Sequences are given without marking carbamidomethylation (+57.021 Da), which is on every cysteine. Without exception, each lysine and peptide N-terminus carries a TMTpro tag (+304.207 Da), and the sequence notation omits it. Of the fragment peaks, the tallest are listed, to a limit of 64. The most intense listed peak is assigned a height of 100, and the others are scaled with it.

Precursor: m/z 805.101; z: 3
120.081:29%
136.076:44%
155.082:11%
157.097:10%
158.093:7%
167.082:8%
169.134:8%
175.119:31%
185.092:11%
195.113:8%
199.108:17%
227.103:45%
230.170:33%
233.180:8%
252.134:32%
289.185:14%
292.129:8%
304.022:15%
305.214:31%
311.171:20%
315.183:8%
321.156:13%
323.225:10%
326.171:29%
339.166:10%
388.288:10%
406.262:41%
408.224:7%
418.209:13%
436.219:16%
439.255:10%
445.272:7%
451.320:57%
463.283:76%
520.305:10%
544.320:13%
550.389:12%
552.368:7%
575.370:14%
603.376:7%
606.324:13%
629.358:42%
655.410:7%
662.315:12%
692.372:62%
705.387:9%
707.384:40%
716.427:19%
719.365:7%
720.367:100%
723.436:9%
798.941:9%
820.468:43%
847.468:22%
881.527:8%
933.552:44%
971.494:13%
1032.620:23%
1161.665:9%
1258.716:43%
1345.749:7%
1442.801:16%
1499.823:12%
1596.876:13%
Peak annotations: y1 +R at 175.119, y4 +QQL at 544.320, y5 +Y at 707.384, y6 +I at 820.468, y7 +I at 933.552, y8 +V at 1032.620, y9 +E at 1161.665, y10 +P at 1258.716, y11 +S at 1345.749, y12 +P at 1442.801, y13 +G at 1499.823, y14 +P at 1596.876, y14^2 at 798.941, y15^2 +P at 847.468, b1 +T at 406.262, b2 +G at 463.283, b4 +PC at 720.367, b7 +PPG at 971.494, y1-NH3 at 158.093, b2-H2O at 445.272, a4 at 692.372, internal GP at 155.082, internal PS-CO at 157.097, internal PS-H2O at 167.082, internal PS at 185.092, internal PP at 195.113, internal PE-CO at 199.108, internal PE at 227.103, internal PPG at 252.134, internal YQ at 292.129, internal PEV at 326.171, internal PGPS at 339.166, internal PPGPS at 436.219, internal PEVI at 439.255, immonium Y at 136.076, cleaved tag at 305.214
Proposed peptides:
  TGPCPPGPSPEVIIYQQLR 0.99
Modified residues: only the fixed ones | Molecular formula: C102[13C]7H174N26[15N]2O31S | Theoretical neutral mass: 2412.2796 Da | Explained intensity: 68% | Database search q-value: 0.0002 | Precursor neutral mass: 2412.281 Da

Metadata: In terms of species, the sample is from Rattus norvegicus. Recorded for this sample: strain: Wistar (RjHan:WI), male; material: liver; fraction: 1. Digest: trypsin. Run on Q Exactive HF, fragmented with HCD.